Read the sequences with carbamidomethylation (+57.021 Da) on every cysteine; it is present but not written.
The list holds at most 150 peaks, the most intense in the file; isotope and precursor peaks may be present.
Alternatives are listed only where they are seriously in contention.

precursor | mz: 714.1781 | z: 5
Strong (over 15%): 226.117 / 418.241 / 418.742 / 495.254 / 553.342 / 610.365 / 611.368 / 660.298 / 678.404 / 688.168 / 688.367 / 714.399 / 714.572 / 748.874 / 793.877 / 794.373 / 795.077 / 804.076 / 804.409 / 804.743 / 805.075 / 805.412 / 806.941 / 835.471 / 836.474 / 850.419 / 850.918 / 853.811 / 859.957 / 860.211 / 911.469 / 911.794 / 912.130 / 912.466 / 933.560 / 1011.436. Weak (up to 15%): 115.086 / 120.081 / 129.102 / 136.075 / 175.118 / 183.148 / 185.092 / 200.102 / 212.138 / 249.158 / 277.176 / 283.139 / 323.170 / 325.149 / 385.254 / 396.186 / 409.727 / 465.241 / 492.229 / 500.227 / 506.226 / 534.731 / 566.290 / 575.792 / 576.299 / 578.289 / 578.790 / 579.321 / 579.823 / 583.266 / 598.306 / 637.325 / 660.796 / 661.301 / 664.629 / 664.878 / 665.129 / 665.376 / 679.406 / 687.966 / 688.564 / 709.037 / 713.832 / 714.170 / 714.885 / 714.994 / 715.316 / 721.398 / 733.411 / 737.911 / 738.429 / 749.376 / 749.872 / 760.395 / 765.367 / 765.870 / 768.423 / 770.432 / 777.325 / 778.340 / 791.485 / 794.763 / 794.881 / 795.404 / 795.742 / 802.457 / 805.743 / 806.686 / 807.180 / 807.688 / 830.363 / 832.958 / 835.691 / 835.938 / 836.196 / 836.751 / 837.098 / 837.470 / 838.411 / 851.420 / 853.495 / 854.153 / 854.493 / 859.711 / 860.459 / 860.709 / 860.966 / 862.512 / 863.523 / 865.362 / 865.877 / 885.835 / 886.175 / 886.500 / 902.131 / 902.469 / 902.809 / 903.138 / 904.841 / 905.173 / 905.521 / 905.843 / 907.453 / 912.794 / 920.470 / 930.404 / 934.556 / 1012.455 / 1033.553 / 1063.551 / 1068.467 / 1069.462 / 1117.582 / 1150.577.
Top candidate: RMPDGGYPHGPPGPLGLLGVRPGMPPQPQGPAPLR (99%)
Modified residues: none | Monoisotopic mass: 3565.8551 Da | Matched intensity: 46% | Backbone bonds with an ion: 18 of 34 | From protein: Zinc finger RNA-binding protein (ZFR, Q96KR1) | Residues: 683-717 | Taxon: Homo sapiens | Measured neutral mass: 3565.854 Da
Fragment ions: {"136.075": "imm. Y", "175.118": "y1", "226.117": "int. PQ", "277.176": "y5^2+", "283.139": "int. PQG", "323.170": "int. PPQ", "385.254": "y3", "409.727": "y8-NH3^2+", "418.241": "y8^2+", "418.742": "y8^2+ isotope", "500.227": "b4", "506.226": "b9^2+", "534.731": "b10^2+", "553.342": "y5", "579.321": "y11^2+", "579.823": "y11^2+ isotope", "583.266": "b11^2+", "610.365": "y6", "611.368": "y6 isotope", "660.298": "b13^2+", "660.796": "b13^2+ isotope", "661.301": "b13^2+ 2nd isotope", "709.037": "b21^3+", "714.170": "parent^5+", "721.398": "y7-NH3", "738.429": "y7", "760.395": "b23^3+", "765.367": "b15^2+", "765.870": "b15^2+ isotope", "777.325": "b7", "793.877": "b16^2+", "794.373": "b16^2+ isotope", "794.881": "b16^2+ 2nd isotope", "804.076": "b24^3+", "804.409": "b24^3+ isotope", "804.743": "b24^3+ 2nd isotope", "805.075": "b24^3+ 3rd isotope", "835.471": "y8", "850.419": "b17^2+", "850.918": "b17^2+ isotope", "851.420": "b17^2+ 2nd isotope", "911.469": "b27^3+", "1011.436": "b9", "1068.467": "b10", "1069.462": "b10 isotope"}

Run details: Derived from Homo sapiens. Proteins were cut into peptides with trypsin. These are HCD spectra.